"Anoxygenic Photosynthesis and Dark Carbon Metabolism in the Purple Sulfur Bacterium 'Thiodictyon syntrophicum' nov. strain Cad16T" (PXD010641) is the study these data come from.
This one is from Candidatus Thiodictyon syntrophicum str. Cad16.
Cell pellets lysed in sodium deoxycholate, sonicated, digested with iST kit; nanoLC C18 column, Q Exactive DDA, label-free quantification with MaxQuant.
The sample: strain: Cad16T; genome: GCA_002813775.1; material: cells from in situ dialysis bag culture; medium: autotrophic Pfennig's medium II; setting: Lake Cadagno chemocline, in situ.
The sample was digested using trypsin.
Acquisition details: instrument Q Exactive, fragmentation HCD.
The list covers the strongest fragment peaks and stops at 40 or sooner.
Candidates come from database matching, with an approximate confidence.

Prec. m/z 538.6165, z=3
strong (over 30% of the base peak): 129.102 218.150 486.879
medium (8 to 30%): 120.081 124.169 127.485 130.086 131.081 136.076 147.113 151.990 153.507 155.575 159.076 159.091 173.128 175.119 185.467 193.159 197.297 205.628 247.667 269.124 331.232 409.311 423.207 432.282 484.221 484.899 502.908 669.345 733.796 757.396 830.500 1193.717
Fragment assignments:
mz,ion
147.113,y1 +K
218.150,y2 +A
331.232,y3 +I
432.282,y4 +T
830.500,y8
159.076,b2 +TG
129.102,y1-H2O
130.086,y1-NH3
669.345,y12-NH3(2+)
131.081,a2
Assignment: TGTQQMHGLLDTIAK (prob. 90%)
Mods: none
Formula: C68H116N20O23S
Theoretical neutral mass: 1612.8243 Da
Mass error: +2.1 ppm
Matched intensity: 37%
Cleavages seen: 6 of 14
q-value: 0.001
Protein: NADH-quinone oxidoreductase subunit F (THSYN_09500, A0A2K8U6I0)
Precursor neutral mass: 1612.828 Da
Order not shown by the fragments: T1-G2, T3-H7, G8-D11